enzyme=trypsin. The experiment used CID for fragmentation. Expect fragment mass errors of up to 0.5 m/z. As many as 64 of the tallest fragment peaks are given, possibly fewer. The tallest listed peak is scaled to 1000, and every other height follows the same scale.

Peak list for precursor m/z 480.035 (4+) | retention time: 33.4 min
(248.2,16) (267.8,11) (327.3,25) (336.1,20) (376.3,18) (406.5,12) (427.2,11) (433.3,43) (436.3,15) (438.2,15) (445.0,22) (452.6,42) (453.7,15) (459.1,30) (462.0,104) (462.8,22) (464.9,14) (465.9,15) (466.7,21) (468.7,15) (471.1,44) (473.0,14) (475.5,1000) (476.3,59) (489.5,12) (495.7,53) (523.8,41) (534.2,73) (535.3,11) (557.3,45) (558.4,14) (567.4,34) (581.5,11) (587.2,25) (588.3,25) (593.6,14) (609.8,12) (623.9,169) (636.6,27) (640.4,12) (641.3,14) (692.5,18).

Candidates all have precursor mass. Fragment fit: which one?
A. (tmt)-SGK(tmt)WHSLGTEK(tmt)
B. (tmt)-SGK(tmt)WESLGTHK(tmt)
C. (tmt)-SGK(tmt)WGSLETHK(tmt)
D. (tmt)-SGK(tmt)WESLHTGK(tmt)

The answer is D.

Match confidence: 0.99
Fragment matches:
| m/z | ion |
|---|---|
| 433.3 | y2 |
| 534.2 | y3 |
| 523.8 | b5++ |
| 567.4 | b6++ |
| 623.9 | b7++ |
| 462.0 | b8+++ |
| 475.5 | prec-H2O++++ |
| 535.3 | y3 M+1 |